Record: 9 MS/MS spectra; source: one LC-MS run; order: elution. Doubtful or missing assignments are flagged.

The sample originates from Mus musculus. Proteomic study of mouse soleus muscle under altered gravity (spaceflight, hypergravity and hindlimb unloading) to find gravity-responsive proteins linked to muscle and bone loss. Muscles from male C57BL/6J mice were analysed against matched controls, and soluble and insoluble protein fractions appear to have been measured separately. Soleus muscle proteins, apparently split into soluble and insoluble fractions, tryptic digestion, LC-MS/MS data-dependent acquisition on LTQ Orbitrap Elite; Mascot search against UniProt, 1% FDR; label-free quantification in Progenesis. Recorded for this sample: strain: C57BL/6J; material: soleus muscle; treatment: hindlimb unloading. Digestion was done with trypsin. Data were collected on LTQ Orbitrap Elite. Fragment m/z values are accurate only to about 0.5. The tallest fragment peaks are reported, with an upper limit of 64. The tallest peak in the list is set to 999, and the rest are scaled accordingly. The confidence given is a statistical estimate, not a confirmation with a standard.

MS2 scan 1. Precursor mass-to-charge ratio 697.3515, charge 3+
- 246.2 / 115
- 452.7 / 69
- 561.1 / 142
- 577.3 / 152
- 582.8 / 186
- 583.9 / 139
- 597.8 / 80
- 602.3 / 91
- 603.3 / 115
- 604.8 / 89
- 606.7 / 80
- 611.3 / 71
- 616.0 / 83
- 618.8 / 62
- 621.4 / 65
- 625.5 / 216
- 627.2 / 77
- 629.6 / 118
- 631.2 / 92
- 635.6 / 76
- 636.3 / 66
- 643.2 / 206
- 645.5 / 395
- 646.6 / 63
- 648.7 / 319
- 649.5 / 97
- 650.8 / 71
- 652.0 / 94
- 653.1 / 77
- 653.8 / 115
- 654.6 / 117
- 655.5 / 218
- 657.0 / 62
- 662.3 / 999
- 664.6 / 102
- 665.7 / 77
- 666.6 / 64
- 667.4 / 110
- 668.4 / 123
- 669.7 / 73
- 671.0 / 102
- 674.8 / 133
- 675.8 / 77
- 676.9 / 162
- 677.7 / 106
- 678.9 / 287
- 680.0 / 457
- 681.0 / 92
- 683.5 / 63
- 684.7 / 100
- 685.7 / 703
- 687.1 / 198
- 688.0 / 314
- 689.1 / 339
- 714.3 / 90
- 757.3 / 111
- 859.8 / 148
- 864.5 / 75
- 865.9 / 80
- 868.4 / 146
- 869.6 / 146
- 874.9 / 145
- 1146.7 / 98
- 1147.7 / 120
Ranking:
1) (cam)-ERPHHHAGNQTTALQHAK: 0.20
2) ERPH(cam)HHAGNQTTALQHAK: 0.10
3) E(cam)RPHHHAGNQTTALQHAK: 0.10
4) something unlisted: 0.60
Localization is not certain.
Explained peaks (best match):
577.3 → b4
602.3 → b10-H2O 2+
635.6 → y17 3+
648.7 → b17 3+
667.4 → y6
680.0 → y13-H2O 2+
689.1 → y13 2+
714.3 → b5
757.3 → y14 2+
868.4 → b15 2+
874.9 → y16 2+

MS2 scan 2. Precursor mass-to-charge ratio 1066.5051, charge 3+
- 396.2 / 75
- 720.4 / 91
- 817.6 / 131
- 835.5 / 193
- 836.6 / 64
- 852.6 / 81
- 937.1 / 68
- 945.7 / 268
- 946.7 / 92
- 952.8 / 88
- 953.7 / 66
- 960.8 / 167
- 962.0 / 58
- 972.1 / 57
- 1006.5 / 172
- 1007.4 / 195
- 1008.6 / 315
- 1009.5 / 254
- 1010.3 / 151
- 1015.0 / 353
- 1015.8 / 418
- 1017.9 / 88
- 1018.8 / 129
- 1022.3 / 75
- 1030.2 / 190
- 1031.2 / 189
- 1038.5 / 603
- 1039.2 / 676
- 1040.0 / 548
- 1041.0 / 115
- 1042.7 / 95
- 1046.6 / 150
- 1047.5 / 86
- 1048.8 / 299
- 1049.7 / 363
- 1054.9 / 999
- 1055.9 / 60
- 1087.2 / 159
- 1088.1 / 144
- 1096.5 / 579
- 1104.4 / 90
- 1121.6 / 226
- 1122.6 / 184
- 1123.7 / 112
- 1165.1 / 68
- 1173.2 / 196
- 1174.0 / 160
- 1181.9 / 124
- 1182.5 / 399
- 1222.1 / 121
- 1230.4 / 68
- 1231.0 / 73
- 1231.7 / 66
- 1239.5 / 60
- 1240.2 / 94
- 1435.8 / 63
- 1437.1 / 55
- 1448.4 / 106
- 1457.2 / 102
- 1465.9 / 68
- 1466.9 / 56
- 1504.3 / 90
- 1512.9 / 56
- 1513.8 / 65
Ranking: none found

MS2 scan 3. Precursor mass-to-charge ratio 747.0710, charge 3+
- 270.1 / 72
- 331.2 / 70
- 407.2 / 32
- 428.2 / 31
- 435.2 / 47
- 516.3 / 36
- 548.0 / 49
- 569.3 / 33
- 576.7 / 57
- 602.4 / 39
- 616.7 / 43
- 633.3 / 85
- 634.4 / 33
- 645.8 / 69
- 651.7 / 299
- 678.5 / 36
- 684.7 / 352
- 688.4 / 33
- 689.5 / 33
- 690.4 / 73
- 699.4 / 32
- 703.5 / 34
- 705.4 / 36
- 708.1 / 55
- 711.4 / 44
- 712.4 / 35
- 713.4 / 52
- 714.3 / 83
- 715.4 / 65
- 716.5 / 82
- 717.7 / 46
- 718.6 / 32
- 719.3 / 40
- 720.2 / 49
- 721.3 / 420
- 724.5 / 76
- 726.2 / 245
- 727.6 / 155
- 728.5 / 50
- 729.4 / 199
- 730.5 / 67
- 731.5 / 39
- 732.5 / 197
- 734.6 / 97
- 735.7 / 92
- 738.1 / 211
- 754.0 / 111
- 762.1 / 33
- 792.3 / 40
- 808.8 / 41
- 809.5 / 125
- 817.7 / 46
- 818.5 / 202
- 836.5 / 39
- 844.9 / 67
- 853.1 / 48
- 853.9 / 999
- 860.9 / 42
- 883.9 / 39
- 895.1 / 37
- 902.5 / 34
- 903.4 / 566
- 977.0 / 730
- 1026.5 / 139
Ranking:
1) TSVFVAEPKESFVK(cam)GTIQSK: 0.20
2) TSVFVAEPK(cam)ESFVKGTIQSK: 0.20
3) TSVFVAEPKE(cam)SFVKGTIQSK: 0.10
4) TSVFVAEPKESFVKGTIQSK(cam): 0.10
5) something unlisted: 0.40
Localization is not certain.
Explained peaks (best match):
435.2 → b4
633.3 → y6
634.4 → y6 13C
651.7 → y17 3+
684.7 → y18 3+
716.5 → b7-H2O
717.7 → b7-H2O 13C
734.6 → b7
818.5 → y7
853.9 → y15 2+
903.4 → y16 2+
977.0 → y17 2+
1026.5 → y18 2+

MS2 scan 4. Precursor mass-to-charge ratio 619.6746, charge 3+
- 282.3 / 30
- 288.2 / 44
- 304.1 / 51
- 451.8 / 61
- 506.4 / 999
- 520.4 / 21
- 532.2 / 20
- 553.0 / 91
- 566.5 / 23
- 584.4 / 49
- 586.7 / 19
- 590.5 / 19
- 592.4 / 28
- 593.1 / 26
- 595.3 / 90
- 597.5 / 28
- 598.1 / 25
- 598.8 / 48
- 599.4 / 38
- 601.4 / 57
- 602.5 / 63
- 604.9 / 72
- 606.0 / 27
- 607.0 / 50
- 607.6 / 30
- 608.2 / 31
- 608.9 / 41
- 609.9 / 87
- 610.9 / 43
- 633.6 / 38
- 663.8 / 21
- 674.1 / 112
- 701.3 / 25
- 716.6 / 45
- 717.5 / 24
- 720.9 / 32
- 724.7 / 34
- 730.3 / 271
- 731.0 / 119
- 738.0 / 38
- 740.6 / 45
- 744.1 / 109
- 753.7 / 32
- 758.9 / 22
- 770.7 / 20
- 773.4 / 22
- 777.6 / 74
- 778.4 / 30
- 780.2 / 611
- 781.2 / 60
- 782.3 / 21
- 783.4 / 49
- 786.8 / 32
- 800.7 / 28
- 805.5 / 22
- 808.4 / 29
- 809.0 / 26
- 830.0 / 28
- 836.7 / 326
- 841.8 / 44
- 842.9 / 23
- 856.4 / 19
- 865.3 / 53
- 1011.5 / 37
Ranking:
1) (cam)-KLVILEGELERSEER: 0.35
2) K(cam)LVILEGELERSEER: 0.35
3) something unlisted: 0.30
Localization is not certain.
Explained peaks (best match):
304.1 → y2
553.0 → y9 2+
674.1 → y11 2+
730.3 → y12 2+
780.2 → y13 2+
805.5 → y6
836.7 → y14 2+

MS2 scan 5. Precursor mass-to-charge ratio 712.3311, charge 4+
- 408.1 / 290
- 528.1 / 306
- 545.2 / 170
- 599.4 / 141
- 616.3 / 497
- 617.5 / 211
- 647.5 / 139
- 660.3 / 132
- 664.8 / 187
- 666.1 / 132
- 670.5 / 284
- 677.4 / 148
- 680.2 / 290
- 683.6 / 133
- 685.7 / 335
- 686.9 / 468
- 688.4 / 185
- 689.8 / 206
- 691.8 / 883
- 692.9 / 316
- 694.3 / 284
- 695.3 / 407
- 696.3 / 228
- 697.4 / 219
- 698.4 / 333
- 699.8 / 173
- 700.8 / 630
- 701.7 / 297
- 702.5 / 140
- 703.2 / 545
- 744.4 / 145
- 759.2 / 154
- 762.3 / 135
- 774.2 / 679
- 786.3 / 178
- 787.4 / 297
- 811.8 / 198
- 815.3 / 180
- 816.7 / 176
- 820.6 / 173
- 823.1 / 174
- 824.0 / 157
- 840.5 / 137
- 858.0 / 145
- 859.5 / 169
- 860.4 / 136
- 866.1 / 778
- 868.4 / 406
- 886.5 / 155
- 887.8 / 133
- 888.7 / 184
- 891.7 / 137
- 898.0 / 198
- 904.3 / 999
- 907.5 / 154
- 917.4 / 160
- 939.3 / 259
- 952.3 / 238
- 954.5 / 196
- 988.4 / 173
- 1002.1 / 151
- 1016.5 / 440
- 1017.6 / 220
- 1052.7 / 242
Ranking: unassigned

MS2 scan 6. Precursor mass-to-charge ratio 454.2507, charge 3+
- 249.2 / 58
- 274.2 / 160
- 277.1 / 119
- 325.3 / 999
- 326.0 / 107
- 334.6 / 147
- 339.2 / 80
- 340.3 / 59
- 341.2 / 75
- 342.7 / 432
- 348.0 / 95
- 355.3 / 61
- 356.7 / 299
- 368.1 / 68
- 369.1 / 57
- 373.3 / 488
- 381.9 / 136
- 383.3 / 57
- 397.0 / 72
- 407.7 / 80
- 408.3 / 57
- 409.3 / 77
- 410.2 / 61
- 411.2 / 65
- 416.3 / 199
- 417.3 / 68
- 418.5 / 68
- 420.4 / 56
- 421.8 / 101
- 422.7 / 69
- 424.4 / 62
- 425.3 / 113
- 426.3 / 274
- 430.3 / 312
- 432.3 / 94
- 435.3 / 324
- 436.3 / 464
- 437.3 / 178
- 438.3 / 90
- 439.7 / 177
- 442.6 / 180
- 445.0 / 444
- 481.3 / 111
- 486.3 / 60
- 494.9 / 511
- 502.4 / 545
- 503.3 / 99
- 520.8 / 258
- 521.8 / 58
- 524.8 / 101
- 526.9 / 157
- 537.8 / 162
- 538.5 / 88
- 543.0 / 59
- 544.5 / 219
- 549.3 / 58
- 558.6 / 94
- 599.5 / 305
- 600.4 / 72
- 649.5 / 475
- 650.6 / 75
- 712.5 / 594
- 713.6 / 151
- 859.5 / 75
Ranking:
1) GFH(cam)SLIFEVVR: 0.55
2) (cam)-GFHSLIFEVVR: 0.20
3) something unlisted: 0.25
Localization is not certain.
Explained peaks (best match):
274.2 → y2
325.3 → y5 2+
355.3 → y3-H2O
356.7 → b6 2+
373.3 → y3
381.9 → y6 2+
430.3 → b7 2+
435.3 → y10 3+
486.3 → b4
494.9 → b8 2+
502.4 → y4
503.3 → y4 13C
544.5 → b9 2+
599.5 → b5
600.4 → b5 13C
649.5 → y5
650.6 → y5 13C
712.5 → b6
713.6 → b6 13C
859.5 → b7

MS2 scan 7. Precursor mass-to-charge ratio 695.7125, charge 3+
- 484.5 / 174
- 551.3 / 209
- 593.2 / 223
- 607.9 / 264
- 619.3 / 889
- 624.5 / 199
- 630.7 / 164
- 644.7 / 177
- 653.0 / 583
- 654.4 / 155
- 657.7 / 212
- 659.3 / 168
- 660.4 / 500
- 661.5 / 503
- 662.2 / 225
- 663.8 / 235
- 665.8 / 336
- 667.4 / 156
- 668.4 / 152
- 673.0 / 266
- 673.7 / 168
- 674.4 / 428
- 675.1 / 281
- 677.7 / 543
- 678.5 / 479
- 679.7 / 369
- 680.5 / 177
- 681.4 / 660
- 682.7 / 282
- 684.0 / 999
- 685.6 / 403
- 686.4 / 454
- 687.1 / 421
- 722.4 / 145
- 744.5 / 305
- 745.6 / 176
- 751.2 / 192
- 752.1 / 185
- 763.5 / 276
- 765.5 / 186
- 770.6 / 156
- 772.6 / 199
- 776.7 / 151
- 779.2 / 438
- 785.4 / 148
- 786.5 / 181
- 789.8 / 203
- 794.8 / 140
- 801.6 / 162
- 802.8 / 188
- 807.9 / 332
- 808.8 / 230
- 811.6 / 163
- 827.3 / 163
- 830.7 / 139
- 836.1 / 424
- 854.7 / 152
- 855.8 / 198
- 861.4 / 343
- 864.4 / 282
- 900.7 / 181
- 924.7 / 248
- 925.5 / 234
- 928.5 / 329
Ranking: unidentified

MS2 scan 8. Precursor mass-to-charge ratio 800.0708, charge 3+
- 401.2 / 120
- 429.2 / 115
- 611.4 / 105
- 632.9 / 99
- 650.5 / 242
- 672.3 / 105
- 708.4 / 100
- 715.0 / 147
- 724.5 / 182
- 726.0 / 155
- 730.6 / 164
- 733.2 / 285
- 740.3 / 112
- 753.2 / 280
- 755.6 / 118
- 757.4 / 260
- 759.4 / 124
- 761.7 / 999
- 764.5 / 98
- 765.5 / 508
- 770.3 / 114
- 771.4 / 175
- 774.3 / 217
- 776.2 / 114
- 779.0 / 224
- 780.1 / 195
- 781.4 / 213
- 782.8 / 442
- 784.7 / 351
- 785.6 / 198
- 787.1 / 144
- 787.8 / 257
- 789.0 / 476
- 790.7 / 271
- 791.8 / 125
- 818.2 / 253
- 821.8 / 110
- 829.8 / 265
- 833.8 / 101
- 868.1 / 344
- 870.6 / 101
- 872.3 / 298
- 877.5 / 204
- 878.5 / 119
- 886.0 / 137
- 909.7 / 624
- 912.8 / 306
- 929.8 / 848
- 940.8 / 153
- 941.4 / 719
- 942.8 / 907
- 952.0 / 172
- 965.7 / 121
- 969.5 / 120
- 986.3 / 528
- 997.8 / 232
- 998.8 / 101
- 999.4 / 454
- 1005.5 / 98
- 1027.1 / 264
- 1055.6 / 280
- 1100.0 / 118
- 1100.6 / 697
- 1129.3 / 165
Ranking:
1) AAFDIFVLGAEDGC(cam)ISTK(cam)ELGK: 0.15
2) AAFDIFVLGAED(cam)GC(cam)ISTKELGK: 0.10
3) AAFDIFVLGAEDGC(cam)ISTKE(cam)LGK: 0.10
4) something unlisted: 0.65
Localization is not certain.
Explained peaks (best match):
632.9 → y11 2+
761.7 → y14 2+
764.5 → b7
790.7 → b15 2+
818.2 → y15 2+
833.8 → b16 2+
877.5 → b8
878.5 → b8 13C
941.4 → y17 2+
997.8 → y18 2+
1005.5 → b10

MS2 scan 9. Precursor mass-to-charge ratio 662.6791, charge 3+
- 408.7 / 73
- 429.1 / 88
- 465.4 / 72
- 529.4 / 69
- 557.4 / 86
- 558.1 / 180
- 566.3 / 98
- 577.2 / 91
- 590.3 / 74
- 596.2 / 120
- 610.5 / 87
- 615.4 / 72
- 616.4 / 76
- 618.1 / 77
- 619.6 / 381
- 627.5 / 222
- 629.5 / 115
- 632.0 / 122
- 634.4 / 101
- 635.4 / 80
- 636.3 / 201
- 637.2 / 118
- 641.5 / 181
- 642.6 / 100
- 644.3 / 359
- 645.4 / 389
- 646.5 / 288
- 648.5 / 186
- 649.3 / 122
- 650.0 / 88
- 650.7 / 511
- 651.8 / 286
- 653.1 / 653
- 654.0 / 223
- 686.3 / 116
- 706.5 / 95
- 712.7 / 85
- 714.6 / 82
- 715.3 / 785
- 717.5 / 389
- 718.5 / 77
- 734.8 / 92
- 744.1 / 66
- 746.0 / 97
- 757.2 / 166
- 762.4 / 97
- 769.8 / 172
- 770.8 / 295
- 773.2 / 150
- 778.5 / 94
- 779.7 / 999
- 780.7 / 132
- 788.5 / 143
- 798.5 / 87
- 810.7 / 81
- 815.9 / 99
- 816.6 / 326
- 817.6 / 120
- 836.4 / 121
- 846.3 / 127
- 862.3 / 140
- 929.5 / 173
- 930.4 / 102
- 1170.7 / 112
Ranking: unidentified